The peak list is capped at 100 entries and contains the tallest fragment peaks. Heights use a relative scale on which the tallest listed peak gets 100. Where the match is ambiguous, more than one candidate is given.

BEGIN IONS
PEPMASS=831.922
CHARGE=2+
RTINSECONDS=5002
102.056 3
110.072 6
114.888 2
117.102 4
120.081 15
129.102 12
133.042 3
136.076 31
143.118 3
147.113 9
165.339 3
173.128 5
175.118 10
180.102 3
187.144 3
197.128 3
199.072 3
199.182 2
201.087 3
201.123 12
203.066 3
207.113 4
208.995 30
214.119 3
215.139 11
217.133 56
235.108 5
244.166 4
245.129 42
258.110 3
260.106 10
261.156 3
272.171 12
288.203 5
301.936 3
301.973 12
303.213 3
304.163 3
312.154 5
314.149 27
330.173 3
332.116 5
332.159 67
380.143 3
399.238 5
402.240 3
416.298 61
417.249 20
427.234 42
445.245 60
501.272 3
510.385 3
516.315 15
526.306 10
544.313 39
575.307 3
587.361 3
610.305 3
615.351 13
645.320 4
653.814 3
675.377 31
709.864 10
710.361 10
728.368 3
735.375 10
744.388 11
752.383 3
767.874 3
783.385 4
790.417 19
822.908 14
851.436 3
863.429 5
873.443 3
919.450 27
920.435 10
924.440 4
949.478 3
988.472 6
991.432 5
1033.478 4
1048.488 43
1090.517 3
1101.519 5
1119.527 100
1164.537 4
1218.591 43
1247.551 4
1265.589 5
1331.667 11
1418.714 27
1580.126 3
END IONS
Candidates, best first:
1. PFSLVAEEDSGDLRK, secure
PTMs: none; Formula: C72H115N19O26; Theoretical neutral mass: 1661.8261 Da; Bonds covered: 12 of 14
Assignments: [(102.056, "imm E"), (120.081, "imm F"), (129.102, "y(1)-18"), (147.113, "y(1)"), (173.128, "int. SL-28"), (201.087, "int. AE"), (201.123, "int. SL"), (203.066, "int. DS"), (207.113, "int. FS-28"), (217.133, "a(2)"), (235.108, "int. FS"), (245.129, "b(2)"), (303.213, "y(2)"), (304.163, "a(3)"), (314.149, "b(3)-18"), (332.159, "b(3)"), (416.298, "y(3)"), (417.249, "a(4)"), (427.234, "b(4)-18"), (445.245, "b(4)"), (516.315, "a(5)"), (526.306, "b(5)-18"), (544.313, "b(5)"), (615.351, "b(6)"), (675.377, "y(6)"), (709.864, "y(13)^2"), (710.361, "y(13)^2 iso1"), (744.388, "b(7)"), (783.385, "y(14)^2"), (790.417, "y(7)"), (822.908, "p-18^2"), (873.443, "b(8)"), (919.450, "y(8)"), (988.472, "b(9)"), (1048.488, "y(9)"), (1101.519, "y(10)-18"), (1119.527, "y(10)"), (1218.591, "y(11)"), (1247.551, "b(12)"), (1331.667, "y(12)"), (1418.714, "y(13)")]

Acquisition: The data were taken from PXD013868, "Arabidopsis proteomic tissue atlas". The sample was obtained from Arabidopsis thaliana. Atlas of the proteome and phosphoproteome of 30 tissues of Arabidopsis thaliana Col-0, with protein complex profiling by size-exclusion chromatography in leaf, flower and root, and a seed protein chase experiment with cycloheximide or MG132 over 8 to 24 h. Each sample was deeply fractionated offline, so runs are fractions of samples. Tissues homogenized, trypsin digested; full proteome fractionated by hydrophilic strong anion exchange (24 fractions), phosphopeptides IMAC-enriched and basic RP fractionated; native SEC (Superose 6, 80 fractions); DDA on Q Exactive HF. Protease used: trypsin. Fragmentation was carried out by HCD, with Q Exactive HF as the instrument.